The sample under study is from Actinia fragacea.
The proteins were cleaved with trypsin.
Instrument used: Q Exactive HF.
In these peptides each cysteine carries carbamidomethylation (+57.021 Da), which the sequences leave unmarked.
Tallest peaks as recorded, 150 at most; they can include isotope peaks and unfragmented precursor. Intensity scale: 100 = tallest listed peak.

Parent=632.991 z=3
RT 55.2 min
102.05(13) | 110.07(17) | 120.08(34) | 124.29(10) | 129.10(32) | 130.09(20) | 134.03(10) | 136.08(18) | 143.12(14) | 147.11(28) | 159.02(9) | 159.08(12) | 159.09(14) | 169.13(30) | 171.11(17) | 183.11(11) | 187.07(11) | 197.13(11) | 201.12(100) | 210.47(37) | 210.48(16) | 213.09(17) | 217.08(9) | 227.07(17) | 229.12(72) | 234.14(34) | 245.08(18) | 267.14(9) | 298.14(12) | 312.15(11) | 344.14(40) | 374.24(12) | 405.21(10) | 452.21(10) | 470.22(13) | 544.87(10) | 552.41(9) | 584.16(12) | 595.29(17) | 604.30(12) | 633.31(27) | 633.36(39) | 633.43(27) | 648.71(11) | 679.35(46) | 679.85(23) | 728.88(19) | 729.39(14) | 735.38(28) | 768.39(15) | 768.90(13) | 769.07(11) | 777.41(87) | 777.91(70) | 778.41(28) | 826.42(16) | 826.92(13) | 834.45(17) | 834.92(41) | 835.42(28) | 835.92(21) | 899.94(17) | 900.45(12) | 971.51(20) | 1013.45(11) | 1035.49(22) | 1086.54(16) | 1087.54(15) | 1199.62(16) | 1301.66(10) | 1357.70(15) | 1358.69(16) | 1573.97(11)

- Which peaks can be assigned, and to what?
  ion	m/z
y1	147.11
y2	234.14
y7	735.38
y8	834.45
y9	971.51
y10	1086.54
y11	1199.62
y13	1357.70
y13^2+	679.35
y14^2+	728.88
y15^2+	777.41
y16^2+	834.92
b2	229.12
b3	344.14
y1-H2O	129.10
y1-NH3	130.09
a2	201.12
int. VA-CO	143.12
int. GT	159.08
int. PV-CO	169.13
int. VA	171.11
int. PV	197.13
int. DP	213.09
int. SE	217.08
int. ED-H2O	227.07
int. ED	245.08
int. DPV	312.15
immonium E	102.05
immonium H	110.07
y13^2+ iso1	679.85
y15^2+ iso1	777.91
y15^2+ iso2	778.41
y16^2+ iso1	835.42
y16^2+ iso2	835.92
y10 iso1	1087.54
y13 iso1	1358.69

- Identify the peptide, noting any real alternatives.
  1. VEDPVGTIDHVASETLSK [very strong, 99%]

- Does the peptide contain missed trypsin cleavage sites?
  Missed sites: 0.

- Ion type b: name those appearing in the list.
  b2 and b3.

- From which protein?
  Uncharacterized protein LOC116290565 (LOC116290565, A0A6P8HLJ6, Actinia tenebrosa), residues 95 to 112.

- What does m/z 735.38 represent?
  Identity of m/z 735.38: y7 - the last 7 residues (ASETLSK), charge 1+.